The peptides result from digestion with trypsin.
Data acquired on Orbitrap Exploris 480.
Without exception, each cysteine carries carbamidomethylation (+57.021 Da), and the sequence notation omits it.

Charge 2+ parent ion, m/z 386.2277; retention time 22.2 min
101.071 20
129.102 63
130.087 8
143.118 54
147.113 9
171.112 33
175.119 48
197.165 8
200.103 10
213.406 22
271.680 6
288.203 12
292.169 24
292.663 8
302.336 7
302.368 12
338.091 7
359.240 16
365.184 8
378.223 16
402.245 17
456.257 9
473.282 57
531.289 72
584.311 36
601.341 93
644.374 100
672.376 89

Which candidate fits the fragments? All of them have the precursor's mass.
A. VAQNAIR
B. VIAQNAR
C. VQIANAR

Option: A; peptide: VAQNAIR. Ion types: b and y; matched: 7 for A, 2 for B and 2 for C.

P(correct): 99%
Peak annotations: 101.071: imm. Q; 143.118: a2; 171.112: b2; 175.119: y1; 200.103: internal AQ; 288.203: y2; 292.663: y5-NH3++; 359.240: y3; 456.257: y4-NH3; 473.282: y4; 584.311: y5-NH3; 601.341: y5; 672.376: y6